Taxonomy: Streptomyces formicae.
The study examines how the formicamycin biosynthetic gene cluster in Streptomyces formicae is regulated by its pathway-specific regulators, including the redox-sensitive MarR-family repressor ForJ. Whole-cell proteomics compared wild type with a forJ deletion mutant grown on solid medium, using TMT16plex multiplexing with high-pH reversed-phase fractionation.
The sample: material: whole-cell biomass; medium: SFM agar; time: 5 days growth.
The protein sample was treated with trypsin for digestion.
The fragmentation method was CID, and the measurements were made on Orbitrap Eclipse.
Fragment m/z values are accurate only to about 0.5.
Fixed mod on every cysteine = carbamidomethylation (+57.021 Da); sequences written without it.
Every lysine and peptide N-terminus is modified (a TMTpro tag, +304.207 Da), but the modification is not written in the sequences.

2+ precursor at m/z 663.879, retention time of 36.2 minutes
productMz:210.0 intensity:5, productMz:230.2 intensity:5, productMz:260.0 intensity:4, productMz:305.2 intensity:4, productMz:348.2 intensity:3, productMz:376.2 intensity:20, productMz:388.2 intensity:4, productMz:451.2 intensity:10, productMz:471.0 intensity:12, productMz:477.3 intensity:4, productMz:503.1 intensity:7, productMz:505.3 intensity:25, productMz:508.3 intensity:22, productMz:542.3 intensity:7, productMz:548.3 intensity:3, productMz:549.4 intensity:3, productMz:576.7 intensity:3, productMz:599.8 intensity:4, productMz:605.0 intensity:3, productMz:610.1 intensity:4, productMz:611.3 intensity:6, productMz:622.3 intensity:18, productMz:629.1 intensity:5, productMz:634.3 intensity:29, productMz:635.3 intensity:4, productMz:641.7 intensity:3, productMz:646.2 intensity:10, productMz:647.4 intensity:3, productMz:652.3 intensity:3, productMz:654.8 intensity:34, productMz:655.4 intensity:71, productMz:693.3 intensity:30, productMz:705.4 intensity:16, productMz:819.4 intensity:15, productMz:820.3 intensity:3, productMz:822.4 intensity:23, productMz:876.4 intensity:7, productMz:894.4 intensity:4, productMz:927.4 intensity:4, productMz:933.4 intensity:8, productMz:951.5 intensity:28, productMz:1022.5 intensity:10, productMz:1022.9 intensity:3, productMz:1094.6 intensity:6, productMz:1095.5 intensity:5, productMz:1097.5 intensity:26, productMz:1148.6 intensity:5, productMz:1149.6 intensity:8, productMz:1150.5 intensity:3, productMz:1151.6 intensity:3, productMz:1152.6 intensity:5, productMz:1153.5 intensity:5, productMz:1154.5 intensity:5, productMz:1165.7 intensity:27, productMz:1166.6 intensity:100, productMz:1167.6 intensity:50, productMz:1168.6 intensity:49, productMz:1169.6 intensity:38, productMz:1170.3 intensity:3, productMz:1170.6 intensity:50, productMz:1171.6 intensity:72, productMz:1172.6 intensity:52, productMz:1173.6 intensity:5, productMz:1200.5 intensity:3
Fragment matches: 451.2 y1 +K, 508.3 y2 +G, 622.3 y3 +N, 693.3 y4 +A, 822.4 y5 +E, 951.5 y6 +E, 376.2 b1 +A, 505.3 b2 +E, 634.3 b3 +E, 705.4 b4 +A, 819.4 b5 +N, 876.4 b6 +G, 933.4 y6-H2O, 348.2 a1, 477.3 a2, 654.8 precursor-H2O 2+, 635.3 b3 isotope, 820.3 b5 isotope
Putative peptide: AEEANGK (prob. 0.99)
Intensity explained: 30%
Bonds covered: 6 of 6
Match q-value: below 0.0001
From protein: Organic hydroperoxide resistance protein (KY5_6875, A0A291QKA8)
Position in protein: 40-46
Species: Streptomyces formicae
Order not shown by the fragments: none